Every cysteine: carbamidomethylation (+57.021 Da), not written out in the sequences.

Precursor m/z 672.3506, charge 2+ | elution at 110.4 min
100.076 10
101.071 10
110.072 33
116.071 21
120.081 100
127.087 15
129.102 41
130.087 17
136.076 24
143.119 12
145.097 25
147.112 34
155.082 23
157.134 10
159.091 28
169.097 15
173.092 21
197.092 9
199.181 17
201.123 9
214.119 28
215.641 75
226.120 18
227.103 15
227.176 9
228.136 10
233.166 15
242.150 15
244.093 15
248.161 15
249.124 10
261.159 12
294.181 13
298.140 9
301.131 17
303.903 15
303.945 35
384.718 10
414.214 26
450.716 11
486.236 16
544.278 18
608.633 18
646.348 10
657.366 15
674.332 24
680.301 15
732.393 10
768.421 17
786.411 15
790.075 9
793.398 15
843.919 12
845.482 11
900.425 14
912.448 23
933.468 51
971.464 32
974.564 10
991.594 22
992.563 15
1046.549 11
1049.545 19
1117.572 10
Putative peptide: PEAIFEISYFK - almost certain, 99%
Modifications: none
Error: +4.3 ppm
Share of listed intensity explained: 30%
Bond coverage: 8 of 10
Protein match: NAD-dependent protein deacetylase sirtuin-2 (Sirt2, Q8VDQ8)
Location: 115-125
Observed mass: 1342.687 Da
Peptide ends: one end was not made by the enzyme
Order not shown by the fragments: P1-E2, S8-Y9
Marked peaks: imm(F) (120.08) | y(7) (933.47) | y(1)-H2O (129.10) | y(1) (147.11) | imm(Y) (136.08) | y(4) (544.28) | y(1)-NH3 (130.09) | y(5) (657.37) | b(2) (227.10) | y(6) (786.41) | y(2) (294.18) | y(8) (1046.55) | y(9) (1117.57) | b(3) (298.14)

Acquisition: Taxonomy: Mus musculus. Sample details: genotype: wild type; health: healthy. Proteolysis: trypsin. Spectra were recorded on Q Exactive HF-X using HCD fragmentation.